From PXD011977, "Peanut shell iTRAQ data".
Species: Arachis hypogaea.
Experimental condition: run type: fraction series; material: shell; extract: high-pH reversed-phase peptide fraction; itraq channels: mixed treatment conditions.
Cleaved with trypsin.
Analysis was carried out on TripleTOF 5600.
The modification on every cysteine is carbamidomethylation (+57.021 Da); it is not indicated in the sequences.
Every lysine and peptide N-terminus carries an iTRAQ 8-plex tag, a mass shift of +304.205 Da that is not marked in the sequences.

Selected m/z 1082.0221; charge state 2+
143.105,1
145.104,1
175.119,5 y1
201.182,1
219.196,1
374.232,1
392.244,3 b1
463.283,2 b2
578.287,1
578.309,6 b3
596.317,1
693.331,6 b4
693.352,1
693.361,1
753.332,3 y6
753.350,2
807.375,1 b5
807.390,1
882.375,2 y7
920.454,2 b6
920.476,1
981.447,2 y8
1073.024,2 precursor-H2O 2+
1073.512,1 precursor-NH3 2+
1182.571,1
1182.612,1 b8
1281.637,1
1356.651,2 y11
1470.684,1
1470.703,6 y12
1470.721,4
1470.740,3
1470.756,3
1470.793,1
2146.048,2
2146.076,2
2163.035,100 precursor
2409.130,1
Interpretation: SADN(deam)NLYVVEGMQFDR (99%)
PTMs: deamidation on N4; Elemental formula: C86[13C]7H143N24[15N]O32S; Theoretical neutral mass: 2162.0257 Da; Share of listed intensity explained: 81%; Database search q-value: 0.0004; Neutral mass: 2162.030 Da